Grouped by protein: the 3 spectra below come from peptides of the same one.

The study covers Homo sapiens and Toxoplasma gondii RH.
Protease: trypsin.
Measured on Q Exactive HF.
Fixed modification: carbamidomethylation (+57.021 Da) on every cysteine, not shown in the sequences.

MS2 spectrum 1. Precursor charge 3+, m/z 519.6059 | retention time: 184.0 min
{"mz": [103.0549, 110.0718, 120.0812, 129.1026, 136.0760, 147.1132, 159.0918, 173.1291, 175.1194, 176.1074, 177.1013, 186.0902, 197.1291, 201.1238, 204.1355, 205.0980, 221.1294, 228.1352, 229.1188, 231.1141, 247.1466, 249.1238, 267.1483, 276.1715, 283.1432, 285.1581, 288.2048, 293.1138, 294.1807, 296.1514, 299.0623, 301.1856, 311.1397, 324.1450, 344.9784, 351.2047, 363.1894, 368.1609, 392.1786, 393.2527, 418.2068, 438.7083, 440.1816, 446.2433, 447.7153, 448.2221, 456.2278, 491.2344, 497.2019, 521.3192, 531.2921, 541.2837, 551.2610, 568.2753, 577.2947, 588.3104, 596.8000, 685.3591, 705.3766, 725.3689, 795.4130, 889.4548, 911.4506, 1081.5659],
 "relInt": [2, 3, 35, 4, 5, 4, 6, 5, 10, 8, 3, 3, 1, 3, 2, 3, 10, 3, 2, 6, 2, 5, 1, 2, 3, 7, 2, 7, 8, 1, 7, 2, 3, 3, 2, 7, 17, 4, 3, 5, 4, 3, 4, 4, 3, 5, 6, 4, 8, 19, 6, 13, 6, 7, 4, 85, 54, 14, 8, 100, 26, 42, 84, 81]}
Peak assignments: 175.12 = y1+, 418.21 = y3+, 531.29 = y4+, 588.31 = y5+, 725.37 = y6+, 363.19 = y6++, 911.45 = y7+, 456.23 = y7++, 1081.57 = y9+, 541.28 = y9++, 705.38 = y12++, 249.12 = b2+, 447.72 = y7-NH3++, 596.80 = y10-NH3++, 231.11 = b2-H2O+, 221.13 = a2+, 173.13 = TV-CO internal, 201.12 = TV internal, 228.14 = VQ internal, 285.16 = VQG internal, 296.15 = WH-CO internal, 324.15 = WH internal, 110.07 = imm H, 120.08 = imm F, 159.09 = imm W
Best match: FTVQGLWHGLQDR
Assignment confidence: 99%
Next best: none found

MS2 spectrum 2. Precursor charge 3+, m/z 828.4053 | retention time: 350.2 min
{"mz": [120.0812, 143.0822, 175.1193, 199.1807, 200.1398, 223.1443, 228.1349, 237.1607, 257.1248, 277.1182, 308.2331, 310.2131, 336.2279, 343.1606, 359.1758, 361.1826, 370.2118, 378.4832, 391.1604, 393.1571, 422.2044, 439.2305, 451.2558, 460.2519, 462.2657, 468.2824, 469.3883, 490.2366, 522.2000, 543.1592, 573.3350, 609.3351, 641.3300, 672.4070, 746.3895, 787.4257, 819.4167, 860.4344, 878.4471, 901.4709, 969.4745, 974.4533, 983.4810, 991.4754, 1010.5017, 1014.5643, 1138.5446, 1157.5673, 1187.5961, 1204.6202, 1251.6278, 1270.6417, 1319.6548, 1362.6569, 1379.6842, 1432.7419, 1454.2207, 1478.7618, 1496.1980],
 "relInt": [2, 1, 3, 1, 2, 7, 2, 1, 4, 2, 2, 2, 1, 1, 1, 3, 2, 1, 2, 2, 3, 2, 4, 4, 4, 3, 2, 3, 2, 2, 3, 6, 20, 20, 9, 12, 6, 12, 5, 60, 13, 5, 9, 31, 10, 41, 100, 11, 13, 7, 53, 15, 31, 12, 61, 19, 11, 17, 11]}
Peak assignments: 175.12 = y1+, 462.27 = y4+, 609.34 = y5+, 746.39 = y6+, 860.43 = y7+, 991.48 = y8+, 1138.54 = y9+, 1251.63 = y10+, 1379.68 = y11+, 1478.76 = y12+, 143.08 = b2+, 257.12 = b3+, 370.21 = b4+, 422.20 = y7-NH3++, 974.45 = y8-NH3+, 1362.66 = y11-NH3+, 200.14 = NL-CO internal, 228.13 = NL internal, 277.12 = FE internal, 343.16 = ENV internal, 359.18 = LNM internal, 391.16 = FEN internal, 393.16 = NMF internal, 522.20 = NMFE internal, 120.08 = imm F
Best match: AANLNMFENVQIFMNHFSTVR
Assignment confidence: 99%
Next best: none found

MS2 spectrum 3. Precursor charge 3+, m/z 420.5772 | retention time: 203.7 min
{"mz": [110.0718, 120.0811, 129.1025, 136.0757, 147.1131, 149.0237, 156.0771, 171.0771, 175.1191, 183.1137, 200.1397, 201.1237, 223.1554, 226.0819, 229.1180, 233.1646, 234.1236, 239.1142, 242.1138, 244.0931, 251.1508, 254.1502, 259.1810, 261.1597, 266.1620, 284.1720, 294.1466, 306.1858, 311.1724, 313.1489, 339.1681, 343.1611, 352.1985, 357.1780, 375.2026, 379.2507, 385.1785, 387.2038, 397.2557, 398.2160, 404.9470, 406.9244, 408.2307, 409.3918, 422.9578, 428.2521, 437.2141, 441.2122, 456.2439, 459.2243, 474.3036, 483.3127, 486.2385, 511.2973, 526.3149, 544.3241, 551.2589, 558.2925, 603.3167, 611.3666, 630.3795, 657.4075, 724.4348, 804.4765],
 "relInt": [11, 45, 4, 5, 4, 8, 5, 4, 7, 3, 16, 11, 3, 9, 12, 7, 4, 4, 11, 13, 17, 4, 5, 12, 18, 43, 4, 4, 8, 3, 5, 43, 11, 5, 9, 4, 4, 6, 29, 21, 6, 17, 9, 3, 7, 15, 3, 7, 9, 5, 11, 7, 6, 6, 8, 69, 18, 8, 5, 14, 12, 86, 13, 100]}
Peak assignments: 147.11 = y1+, 284.17 = y2+, 397.26 = y3+, 544.32 = y4+, 657.41 = y5+, 804.48 = y6+, 229.12 = b2+, 343.16 = b3+, 456.24 = b4+, 603.32 = b5+, 129.10 = y1-H2O+, 266.16 = y2-H2O+, 526.31 = y4-H2O+, 201.12 = a2+, 428.25 = a4+, 223.16 = LH-CO internal, 226.08 = EN-H2O internal, 233.16 = LF-CO internal, 244.09 = EN internal, 251.15 = LH internal, 261.16 = LF internal, 339.17 = ENL-H2O internal, 357.18 = ENL internal, 375.20 = NLF internal, 398.22 = FLH internal, 408.23 = FLF internal, 110.07 = imm H, 120.08 = imm F
Best match: VENLFLFLHK
Assignment confidence: 99%
Next best: none found

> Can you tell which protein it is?
Guanylate binding protein, putative (BN1205_106310, B6KR20, Toxoplasma gondii).

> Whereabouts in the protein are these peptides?
AANLNMFENVQIFMNHFSTVR (640-660), VENLFLFLHK (824-833), FTVQGLWHGLQDR (1152-1164).

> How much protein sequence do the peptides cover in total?
44 of 1281 residues (3%).